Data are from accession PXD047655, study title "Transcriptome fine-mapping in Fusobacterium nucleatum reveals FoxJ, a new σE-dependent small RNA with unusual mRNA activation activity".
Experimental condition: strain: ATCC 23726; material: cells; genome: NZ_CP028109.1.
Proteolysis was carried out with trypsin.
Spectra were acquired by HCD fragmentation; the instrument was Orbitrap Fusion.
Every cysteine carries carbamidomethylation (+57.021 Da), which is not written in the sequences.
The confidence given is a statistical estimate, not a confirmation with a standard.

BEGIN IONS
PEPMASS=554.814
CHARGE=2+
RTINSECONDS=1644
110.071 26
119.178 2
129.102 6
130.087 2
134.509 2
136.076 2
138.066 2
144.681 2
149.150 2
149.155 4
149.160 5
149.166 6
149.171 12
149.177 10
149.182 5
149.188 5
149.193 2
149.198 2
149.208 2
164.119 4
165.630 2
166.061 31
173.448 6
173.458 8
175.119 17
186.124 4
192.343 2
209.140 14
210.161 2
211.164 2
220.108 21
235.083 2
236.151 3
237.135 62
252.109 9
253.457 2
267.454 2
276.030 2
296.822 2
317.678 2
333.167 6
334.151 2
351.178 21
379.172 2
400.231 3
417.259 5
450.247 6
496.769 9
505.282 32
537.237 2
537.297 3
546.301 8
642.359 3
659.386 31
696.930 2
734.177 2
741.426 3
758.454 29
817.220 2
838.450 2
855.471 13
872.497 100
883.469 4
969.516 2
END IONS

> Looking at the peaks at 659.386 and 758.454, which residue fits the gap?
The residue mass of valine (V) is 99.068, which matches the gap of 99.068.

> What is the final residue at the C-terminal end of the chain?
It is arginine (R).

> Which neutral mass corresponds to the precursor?
The calculation (m/z − 1.00728) × 2 returns 1107.613 Da.

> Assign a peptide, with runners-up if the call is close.
VHNVLENKR (99%)

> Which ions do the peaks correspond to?
175.119 -> y1 | 417.259 -> y3 | 546.301 -> y4 | 659.386 -> y5 | 758.454 -> y6 | 872.497 -> y7 | 505.282 -> y8++ | 237.135 -> b2 | 351.178 -> b3 | 450.247 -> b4 | 400.231 -> y3-NH3 | 642.359 -> y5-NH3 | 741.426 -> y6-NH3 | 855.471 -> y7-NH3 | 496.769 -> y8-NH3++ | 333.167 -> b3-H2O | 334.151 -> b3-NH3 | 209.140 -> a2 | 252.109 -> internal-HN | 110.071 -> immonium H

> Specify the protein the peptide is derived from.
Dihydropteroate synthase (folP, D5RF44), residues 254 to 262.

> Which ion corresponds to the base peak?
The peak at m/z 872.497 is assigned to y7, which represents the last 7 residues (NVLENKR), charge 1+.

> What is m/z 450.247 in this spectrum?
m/z 450.247 represents b4, namely the first 4 residues (VHNV), charge 1+.